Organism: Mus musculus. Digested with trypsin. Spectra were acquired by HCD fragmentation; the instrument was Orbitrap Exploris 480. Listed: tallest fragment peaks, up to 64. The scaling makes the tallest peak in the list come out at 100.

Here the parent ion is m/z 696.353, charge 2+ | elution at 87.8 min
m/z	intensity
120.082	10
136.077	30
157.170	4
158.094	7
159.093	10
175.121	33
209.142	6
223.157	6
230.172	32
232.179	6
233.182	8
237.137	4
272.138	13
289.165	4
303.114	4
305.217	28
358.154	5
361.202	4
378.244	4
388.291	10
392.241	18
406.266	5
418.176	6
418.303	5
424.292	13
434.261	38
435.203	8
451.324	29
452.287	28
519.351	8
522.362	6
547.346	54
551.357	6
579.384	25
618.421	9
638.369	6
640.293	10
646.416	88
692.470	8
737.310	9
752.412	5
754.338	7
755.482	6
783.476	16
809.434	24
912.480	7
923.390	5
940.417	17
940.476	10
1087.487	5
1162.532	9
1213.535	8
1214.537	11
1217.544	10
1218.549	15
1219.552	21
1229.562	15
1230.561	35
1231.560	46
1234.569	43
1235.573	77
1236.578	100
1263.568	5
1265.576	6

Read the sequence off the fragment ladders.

Precursor m/z 696.353 at 2+ works out to 1390.691 Da neutral mass.

From a start of water plus a proton (19.018), the y ions read from the C-terminal end:
y1 175.121: +156.103 = R
y2 289.165: +114.044 = N
y? 640.293: +351.128 = an unassigned stretch
y? 754.338: +114.045 = N
y? 940.417: +186.079 = W
Step from the last y ion to MH+: 451.28 = F with the terminal +304.21

b ions in order from the N-terminus, measured from a proton (1.007):
b1 452.287: +451.280 = F with the terminal +304.21
b2 638.369: +186.082 = W
b3 752.412: +114.043 = N
b4 809.434: +57.022 = G
b5 940.476: +131.042 = M
Delta mass, final b ion to full peptide (MH+ minus water): 433.21 = an unassigned stretch

Across the two ladders, b 940.476 to the complement of y 289.165: 163.06 = Y

The matched sequence, [TMTpro]-FWNGMYNR, has a theoretical mass of 1390.678 Da.

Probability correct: 99%
Identified fragments: 175.121 [y1] | 136.077 [imm Y] | 452.287 [b1] | 305.217 [cleaved tag] | 809.434 [b4] | 940.417 [y7] | 424.292 [a1] | 272.138 [y2-NH3] | 159.093 [imm W] | 940.476 [b5] | 120.082 [imm F] | 640.293 [y5] | 737.310 [y6-NH3] | 435.203 [y3-NH3] | 158.094 [y1-NH3] | 912.480 [a5] | 754.338 [y6] | 638.369 [b2] | 358.154 [int WNG] | 752.412 [b3] | 923.390 [y7-NH3] | 303.114 [int NGM] | 289.165 [y2]